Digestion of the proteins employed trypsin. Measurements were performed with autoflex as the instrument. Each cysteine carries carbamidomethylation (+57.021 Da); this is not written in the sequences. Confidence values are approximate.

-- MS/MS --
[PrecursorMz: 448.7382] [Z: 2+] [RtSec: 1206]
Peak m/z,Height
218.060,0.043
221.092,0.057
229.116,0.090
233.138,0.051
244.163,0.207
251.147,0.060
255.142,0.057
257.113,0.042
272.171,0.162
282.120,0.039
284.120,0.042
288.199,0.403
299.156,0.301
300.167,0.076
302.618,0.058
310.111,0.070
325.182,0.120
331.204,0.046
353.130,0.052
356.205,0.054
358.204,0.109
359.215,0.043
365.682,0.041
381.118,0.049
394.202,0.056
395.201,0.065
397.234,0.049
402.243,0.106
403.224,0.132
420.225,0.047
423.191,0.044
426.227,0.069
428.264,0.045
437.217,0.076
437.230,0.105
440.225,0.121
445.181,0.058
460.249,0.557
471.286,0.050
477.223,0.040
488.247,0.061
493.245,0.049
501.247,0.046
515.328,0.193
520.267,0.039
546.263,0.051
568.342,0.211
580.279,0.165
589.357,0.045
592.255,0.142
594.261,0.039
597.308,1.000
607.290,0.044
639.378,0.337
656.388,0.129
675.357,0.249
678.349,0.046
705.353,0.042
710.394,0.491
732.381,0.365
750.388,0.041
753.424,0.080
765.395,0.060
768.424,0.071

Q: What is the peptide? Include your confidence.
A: WLHGDLR [high, 95%]

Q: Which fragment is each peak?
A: y5 = 597.31, y4 = 460.25, y6 = 710.39, y2 = 288.20, y5++ = 299.16, y5-NH3 = 580.28, a2 = 272.17, y3 = 403.22, parent-NH3++ = 440.23, b3 = 437.23, internal-DL = 229.12, b2 = 300.17, internal-HGD = 310.11, internal-LH = 251.15